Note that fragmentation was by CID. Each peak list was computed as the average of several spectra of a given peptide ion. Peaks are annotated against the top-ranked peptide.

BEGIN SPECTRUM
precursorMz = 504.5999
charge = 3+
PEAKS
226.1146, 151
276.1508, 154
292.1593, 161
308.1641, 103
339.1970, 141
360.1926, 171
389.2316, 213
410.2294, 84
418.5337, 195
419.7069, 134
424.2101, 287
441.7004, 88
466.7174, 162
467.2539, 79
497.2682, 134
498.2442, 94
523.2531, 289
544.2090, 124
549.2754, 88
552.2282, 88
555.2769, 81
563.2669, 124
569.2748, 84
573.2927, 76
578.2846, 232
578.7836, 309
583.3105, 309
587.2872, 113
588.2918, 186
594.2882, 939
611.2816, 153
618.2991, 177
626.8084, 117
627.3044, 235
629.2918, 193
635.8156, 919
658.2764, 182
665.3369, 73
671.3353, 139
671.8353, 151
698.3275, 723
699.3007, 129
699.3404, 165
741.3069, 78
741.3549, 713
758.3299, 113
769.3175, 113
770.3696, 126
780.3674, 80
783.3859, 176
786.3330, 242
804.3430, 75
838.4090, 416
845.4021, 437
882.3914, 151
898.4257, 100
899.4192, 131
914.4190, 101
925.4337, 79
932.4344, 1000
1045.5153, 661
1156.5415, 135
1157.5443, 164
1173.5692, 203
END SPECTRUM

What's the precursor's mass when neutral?
1510.778 Da, where the mass equals 3 times (m/z − 1.00728).

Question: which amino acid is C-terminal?
Lysine, symbol K.

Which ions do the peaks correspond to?
276.1508 y2 +EK, 389.2316 y3 +L, 583.3105 y5 +GH, 292.1593 y5++, 698.3275 y6 +D, 845.4021 y7 +F, 932.4344 y8 +S, 466.7174 y8++, 1045.5153 y9 +L, 1173.5692 y10 +Q, 587.2872 y10++, 635.8156 y11++ +P, 424.2101 y11+++, 671.3353 y12++ +A, 339.1970 b4, 467.2539 b5 +Q, 914.4190 y8-H2O, 1156.5415 y10-NH3, 578.2846 y10-H2O++, 626.8084 y11-H2O++, 627.3044 y11-NH3++, 226.1146 PQ internal, 308.1641 GHL internal, 410.2294 APQL internal, 573.2927 PQLSF internal, 578.7836 y10-H2O++ iso1, 671.8353 y12++ iso1, 699.3404 y6 iso1, 1157.5443 y10-NH3 iso1

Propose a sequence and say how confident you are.
AVAPQLSFDGHLEK
Assignment confidence: 0.99